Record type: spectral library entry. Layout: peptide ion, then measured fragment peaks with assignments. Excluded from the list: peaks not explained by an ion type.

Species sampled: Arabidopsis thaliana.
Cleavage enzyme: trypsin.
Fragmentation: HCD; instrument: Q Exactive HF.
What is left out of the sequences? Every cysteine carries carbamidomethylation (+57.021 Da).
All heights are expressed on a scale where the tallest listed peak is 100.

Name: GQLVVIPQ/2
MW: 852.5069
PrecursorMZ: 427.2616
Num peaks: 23
147.076 23 y1
158.092 2 a2
169.061 15 b2-NH3
171.149 2 VV-CO internal
183.149 1 IP-CO internal
185.165 7 LV-CO internal
186.087 33 b2
199.144 4 VV internal
211.144 2 IP internal
213.160 16 LV internal
226.118 2 y2-H2O
227.102 10 y2-NH3
244.129 100 y2
271.176 1 a3
282.144 2 b3-NH3
299.171 17 b3
312.228 13 LVV internal
357.214 6 y3
370.246 3 a4
398.241 10 b4
425.313 1 LVVI internal
469.314 2 a5
497.308 4 b5
Estimated probability: 99%